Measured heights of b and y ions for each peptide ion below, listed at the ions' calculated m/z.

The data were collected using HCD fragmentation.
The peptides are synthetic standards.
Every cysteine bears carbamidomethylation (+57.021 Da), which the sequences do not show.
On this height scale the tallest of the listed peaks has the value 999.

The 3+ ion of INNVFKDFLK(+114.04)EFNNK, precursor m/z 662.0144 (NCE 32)
mz:147.113 int:300 = y1+
mz:228.134 int:779 = b2+
mz:261.156 int:999 = y2+
mz:342.177 int:500 = b3+
mz:375.199 int:340 = y3+
mz:441.246 int:270 = b4+
mz:522.267 int:80 = y4+
mz:772.399 int:120 = y11++
mz:805.422 int:160 = b12++
mz:821.933 int:180 = y12++
mz:831.436 int:210 = b7+
mz:862.444 int:270 = b13++
mz:878.954 int:500 = y13++
mz:893.448 int:250 = y6+
mz:919.465 int:200 = b14++
mz:935.976 int:569 = y14++
mz:978.504 int:180 = b8+
mz:1091.588 int:220 = b9+
mz:1153.600 int:130 = y8+
mz:1268.627 int:150 = y9+

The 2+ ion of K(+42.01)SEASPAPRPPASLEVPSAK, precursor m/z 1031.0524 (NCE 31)
mz:147.113 int:60 = y1+
mz:218.150 int:140 = y2+
mz:258.145 int:90 = b2+
mz:305.182 int:90 = y3+
mz:387.187 int:100 = b3+
mz:402.235 int:999 = y4+
mz:458.225 int:40 = b4+
mz:501.303 int:100 = y5+
mz:545.257 int:30 = b5+
mz:630.346 int:20 = y6+
mz:716.383 int:60 = b14++
mz:758.928 int:30 = y15++
mz:780.904 int:110 = b15++
mz:802.444 int:20 = y16++
mz:830.462 int:40 = y8+
mz:837.962 int:40 = y17++
mz:958.000 int:30 = b19++
mz:966.500 int:80 = b9+
mz:1095.604 int:30 = y11+
mz:1348.758 int:20 = y13+
mz:1431.759 int:30 = b14+
mz:1516.848 int:110 = y15+
mz:1560.802 int:410 = b15+
mz:1659.870 int:400 = b16+

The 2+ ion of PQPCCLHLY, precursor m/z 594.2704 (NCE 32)
mz:182.081 int:70 = y1+
mz:226.119 int:999 = b2+
mz:295.165 int:90 = y2+
mz:432.224 int:270 = y3+
mz:433.188 int:140 = y6++
mz:447.191 int:170 = b7++
mz:481.715 int:160 = y7++
mz:503.733 int:20 = b8++
mz:545.308 int:50 = y4+
mz:643.233 int:20 = b5+
mz:705.339 int:100 = y5+
mz:756.317 int:90 = b6+
mz:865.370 int:110 = y6+
mz:893.376 int:50 = b7+
mz:962.422 int:959 = y7+

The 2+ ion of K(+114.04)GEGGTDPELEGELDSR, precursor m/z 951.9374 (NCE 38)
mz:175.119 int:70 = y1+
mz:262.151 int:669 = y2+
mz:300.167 int:80 = b2+
mz:377.178 int:50 = y3+
mz:429.209 int:150 = b3+
mz:486.231 int:40 = b4+
mz:490.262 int:100 = y4+
mz:543.252 int:20 = b5+
mz:619.305 int:20 = y5+
mz:644.300 int:10 = b6+
mz:676.326 int:270 = y6+
mz:759.327 int:60 = b7+
mz:805.369 int:130 = y7+
mz:918.453 int:180 = y8+
mz:1047.495 int:40 = y9+
mz:1144.548 int:999 = y10+
mz:1259.575 int:60 = y11+
mz:1360.623 int:30 = y12+
mz:1417.644 int:30 = y13+
mz:1474.666 int:80 = y14+
mz:1603.708 int:20 = y15+
mz:1660.730 int:40 = y16+

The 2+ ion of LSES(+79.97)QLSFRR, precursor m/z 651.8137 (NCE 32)
mz:175.119 int:999 = y1+
mz:201.123 int:280 = b2+
mz:330.166 int:20 = b3+
mz:331.220 int:80 = y2+
mz:339.706 int:90 = y5++
mz:403.735 int:839 = y6++
mz:478.288 int:150 = y3+
mz:487.234 int:140 = y7++
mz:565.320 int:430 = y4+
mz:595.272 int:230 = y9++
mz:678.405 int:200 = y5+
mz:806.463 int:60 = y6+
mz:1128.509 int:40 = b9+

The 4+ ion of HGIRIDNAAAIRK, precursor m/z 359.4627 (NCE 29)
mz:147.113 int:80 = y1+
mz:195.088 int:20 = b2+
mz:208.653 int:20 = y3++
mz:232.640 int:20 = b4++
mz:244.171 int:70 = y4++
mz:279.690 int:30 = y5++
mz:303.214 int:70 = y2+
mz:346.696 int:270 = b6++
mz:372.230 int:20 = y7++
mz:403.717 int:999 = b7++
mz:416.298 int:220 = y3+
mz:433.261 int:10 = y12+++
mz:439.236 int:659 = b8++
mz:474.754 int:130 = b9++
mz:487.335 int:519 = y4+
mz:510.273 int:20 = b10++
mz:558.372 int:110 = y5+
mz:692.384 int:10 = b6+
mz:806.427 int:50 = b7+
mz:877.464 int:10 = b8+

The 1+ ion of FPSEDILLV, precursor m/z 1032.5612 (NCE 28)
mz:231.170 int:20 = y2+
mz:245.128 int:80 = b2+
mz:332.160 int:40 = b3+
mz:461.203 int:150 = b4+
mz:576.230 int:559 = b5+
mz:689.314 int:849 = b6+
mz:802.398 int:999 = b7+
mz:885.493 int:50 = y8+
mz:915.482 int:509 = b8+

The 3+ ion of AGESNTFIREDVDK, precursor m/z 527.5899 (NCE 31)
mz:129.066 int:270 = b2+
mz:147.113 int:170 = y1+
mz:258.108 int:60 = b3+
mz:262.140 int:180 = y2+
mz:361.208 int:130 = y3+
mz:381.193 int:60 = y6++
mz:437.735 int:80 = y7++
mz:476.235 int:30 = y4+
mz:511.269 int:140 = y8++
mz:561.793 int:150 = y9++
mz:605.278 int:20 = y5+
mz:618.815 int:230 = y10++
mz:662.331 int:999 = y11++
mz:726.852 int:460 = y12++
mz:755.363 int:969 = y13++
mz:761.379 int:60 = y6+
mz:874.463 int:60 = y7+
mz:1021.531 int:60 = y8+
mz:1122.579 int:50 = y9+

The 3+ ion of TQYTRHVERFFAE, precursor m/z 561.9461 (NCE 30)
mz:148.060 int:80 = y1+
mz:219.098 int:30 = y2+
mz:230.114 int:160 = b2+
mz:394.196 int:30 = b6++
mz:443.730 int:10 = b7++
mz:517.756 int:10 = y8++
mz:595.807 int:20 = y9++
mz:646.331 int:150 = y10++
mz:650.326 int:10 = b5+
mz:669.336 int:10 = y5+
mz:727.862 int:999 = y11++
mz:733.370 int:50 = b11++
mz:768.889 int:80 = b12++
mz:787.385 int:30 = b6+
mz:791.892 int:170 = y12++
mz:798.378 int:60 = y6+
mz:897.446 int:30 = y7+
mz:1034.505 int:20 = y8+

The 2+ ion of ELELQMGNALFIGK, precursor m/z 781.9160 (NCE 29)
mz:147.113 int:300 = y1+
mz:243.134 int:529 = b2+
mz:372.177 int:999 = b3+
mz:485.261 int:529 = b4+
mz:539.789 int:70 = y10++
mz:596.331 int:260 = y11++
mz:660.853 int:430 = y12++
mz:717.395 int:270 = y13++
mz:1078.571 int:789 = y10+
mz:1191.655 int:350 = y11+
mz:1320.698 int:140 = y12+
mz:1416.719 int:170 = b13+